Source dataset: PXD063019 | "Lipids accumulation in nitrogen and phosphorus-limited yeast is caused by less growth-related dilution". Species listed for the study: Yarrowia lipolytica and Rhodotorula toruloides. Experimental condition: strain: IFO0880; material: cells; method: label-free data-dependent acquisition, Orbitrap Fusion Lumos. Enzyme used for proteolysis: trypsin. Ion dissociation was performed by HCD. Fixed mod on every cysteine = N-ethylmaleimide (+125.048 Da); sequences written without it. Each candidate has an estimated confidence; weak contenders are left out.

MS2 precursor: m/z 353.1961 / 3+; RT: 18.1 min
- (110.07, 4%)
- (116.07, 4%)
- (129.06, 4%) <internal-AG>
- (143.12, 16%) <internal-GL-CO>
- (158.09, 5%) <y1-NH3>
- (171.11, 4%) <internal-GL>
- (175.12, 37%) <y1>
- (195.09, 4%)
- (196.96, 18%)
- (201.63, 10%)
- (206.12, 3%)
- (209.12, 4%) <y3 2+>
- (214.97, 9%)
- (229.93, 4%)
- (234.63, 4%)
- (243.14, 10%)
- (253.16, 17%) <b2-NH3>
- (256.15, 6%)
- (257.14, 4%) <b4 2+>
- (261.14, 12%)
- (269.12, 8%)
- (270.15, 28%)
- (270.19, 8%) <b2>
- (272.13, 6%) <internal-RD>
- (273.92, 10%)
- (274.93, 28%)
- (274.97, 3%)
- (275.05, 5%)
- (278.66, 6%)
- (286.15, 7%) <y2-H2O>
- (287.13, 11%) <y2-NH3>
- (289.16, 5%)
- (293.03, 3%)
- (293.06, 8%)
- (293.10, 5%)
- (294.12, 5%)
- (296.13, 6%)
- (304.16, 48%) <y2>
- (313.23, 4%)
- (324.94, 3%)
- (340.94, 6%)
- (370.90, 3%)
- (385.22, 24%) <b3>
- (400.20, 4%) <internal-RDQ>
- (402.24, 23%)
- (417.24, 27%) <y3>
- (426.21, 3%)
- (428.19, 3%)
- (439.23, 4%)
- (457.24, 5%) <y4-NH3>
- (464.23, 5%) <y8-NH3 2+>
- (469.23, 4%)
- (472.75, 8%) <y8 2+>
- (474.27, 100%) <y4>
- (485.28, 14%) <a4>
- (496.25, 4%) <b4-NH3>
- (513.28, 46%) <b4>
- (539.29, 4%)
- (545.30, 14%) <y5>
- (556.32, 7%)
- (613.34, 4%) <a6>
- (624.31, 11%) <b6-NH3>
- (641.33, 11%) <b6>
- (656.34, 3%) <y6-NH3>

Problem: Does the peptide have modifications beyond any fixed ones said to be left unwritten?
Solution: Nope.

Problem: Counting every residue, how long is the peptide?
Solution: 9 amino acid residues.

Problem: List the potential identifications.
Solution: LRDQAGLER
Confidence in the match: 0.99

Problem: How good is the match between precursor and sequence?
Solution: We calculate m/z 353.1965, so the error is -1.1 ppm.

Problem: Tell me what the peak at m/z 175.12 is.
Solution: For m/z 175.12, the assignment is y1: the last residue (R), charge 1+.

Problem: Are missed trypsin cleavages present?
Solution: missed=1; after R2.